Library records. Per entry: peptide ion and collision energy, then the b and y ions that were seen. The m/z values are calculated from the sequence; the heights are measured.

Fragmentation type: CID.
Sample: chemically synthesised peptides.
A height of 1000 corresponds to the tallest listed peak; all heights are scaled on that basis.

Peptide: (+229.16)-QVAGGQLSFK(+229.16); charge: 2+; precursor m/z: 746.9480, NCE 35
1036.599 (rel. 1000) = y8
965.562 (rel. 790) = y7
1135.667 (rel. 770) = y9
358.229 (rel. 760) = b1
457.297 (rel. 610) = b2
610.376 (rel. 510) = y3
528.334 (rel. 480) = b3
376.276 (rel. 450) = y1
770.436 (rel. 400) = b6
723.460 (rel. 380) = y4
523.344 (rel. 330) = y2
883.520 (rel. 330) = b7
970.552 (rel. 250) = b8
908.540 (rel. 240) = y6
585.356 (rel. 220) = b4
642.377 (rel. 170) = b5
1117.620 (rel. 170) = b9
851.519 (rel. 120) = y5
483.285 (rel. 30) = y7^2
568.337 (rel. 30) = y9^2

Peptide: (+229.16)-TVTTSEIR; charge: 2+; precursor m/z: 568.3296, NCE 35
848.456 (rel. 1000) = b6
288.203 (rel. 470) = y2
961.540 (rel. 300) = b7
805.441 (rel. 260) = y7
706.373 (rel. 210) = y6
331.218 (rel. 150) = b1
175.119 (rel. 140) = y1
430.286 (rel. 130) = b2
719.414 (rel. 130) = b5
632.382 (rel. 120) = b4
531.334 (rel. 110) = b3
605.325 (rel. 70) = y5
504.278 (rel. 60) = y4
303.166 (rel. 50) = y5^2
417.246 (rel. 20) = y3
252.642 (rel. 10) = y4^2

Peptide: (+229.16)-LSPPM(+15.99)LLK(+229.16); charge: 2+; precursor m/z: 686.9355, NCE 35
430.286 (rel. 1000) = b2
943.585 (rel. 830) = y6
343.254 (rel. 520) = b1
376.276 (rel. 510) = y1
472.296 (rel. 510) = y6^2
1030.617 (rel. 460) = y7
997.595 (rel. 230) = b7
489.360 (rel. 170) = y2
846.532 (rel. 160) = y5
602.444 (rel. 120) = y3
423.770 (rel. 70) = y5^2
515.812 (rel. 70) = y7^2
884.511 (rel. 70) = b6
771.427 (rel. 50) = b5
527.339 (rel. 40) = b3
749.479 (rel. 40) = y4
375.243 (rel. 30) = y4^2
624.392 (rel. 20) = b4

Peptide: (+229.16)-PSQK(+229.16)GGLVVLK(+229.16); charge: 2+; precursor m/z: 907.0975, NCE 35
1324.835 (rel. 1000) = b9
376.276 (rel. 907) = y1
1225.767 (rel. 791) = b8
489.360 (rel. 779) = y2
1437.919 (rel. 779) = b10
613.387 (rel. 732) = b8^2
662.921 (rel. 616) = b9^2
1126.698 (rel. 523) = b7
588.428 (rel. 442) = y3
719.463 (rel. 419) = b10^2
687.497 (rel. 349) = y4
563.853 (rel. 326) = b7^2
1271.881 (rel. 326) = y8
914.624 (rel. 267) = y7
857.602 (rel. 186) = y6
899.571 (rel. 186) = b4
956.593 (rel. 186) = b5
800.581 (rel. 174) = y5
542.314 (rel. 140) = b3
1013.614 (rel. 128) = b6
636.444 (rel. 105) = y8^2
700.474 (rel. 105) = y9^2
1486.972 (rel. 105) = y10
414.255 (rel. 93) = b2
743.990 (rel. 81) = y10^2
1399.940 (rel. 70) = y9
507.311 (rel. 47) = b6^2
400.794 (rel. 35) = y5^2
478.800 (rel. 35) = b5^2
429.305 (rel. 23) = y6^2

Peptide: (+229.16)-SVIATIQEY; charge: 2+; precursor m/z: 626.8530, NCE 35
814.524 (rel. 1000) = b6
942.582 (rel. 563) = b7
439.182 (rel. 500) = y3
600.392 (rel. 312) = b4
701.440 (rel. 281) = b5
529.355 (rel. 219) = b3
653.314 (rel. 187) = y5
311.124 (rel. 156) = y2
552.266 (rel. 156) = y4
724.351 (rel. 125) = y6
416.271 (rel. 94) = b2
1071.625 (rel. 94) = b8
837.435 (rel. 62) = y7

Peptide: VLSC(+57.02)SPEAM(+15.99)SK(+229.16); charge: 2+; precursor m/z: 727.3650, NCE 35
907.476 (rel. 1000) = y6
621.289 (rel. 940) = y9^2
454.241 (rel. 350) = y6^2
463.308 (rel. 300) = y2
994.508 (rel. 290) = y7
610.343 (rel. 240) = y3
577.773 (rel. 230) = y8^2
681.380 (rel. 190) = y4
376.276 (rel. 180) = y1
497.757 (rel. 150) = y7^2
547.254 (rel. 140) = b5
677.831 (rel. 100) = y10^2
844.387 (rel. 100) = b8
991.422 (rel. 70) = b9
810.423 (rel. 60) = y5
773.350 (rel. 50) = b7
1241.570 (rel. 50) = y9
460.222 (rel. 40) = b4
1078.454 (rel. 40) = b10
300.192 (rel. 30) = b3
644.307 (rel. 30) = b6
1154.538 (rel. 30) = y8
213.160 (rel. 20) = b2
405.715 (rel. 20) = y5^2

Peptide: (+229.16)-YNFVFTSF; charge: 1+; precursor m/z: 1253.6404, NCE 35
1088.561 (rel. 1000) = b7
753.413 (rel. 950) = b4
900.482 (rel. 910) = b5
1001.529 (rel. 790) = b6
654.345 (rel. 540) = b3
507.276 (rel. 230) = b2
393.234 (rel. 40) = b1
501.234 (rel. 20) = y4
861.414 (rel. 10) = y7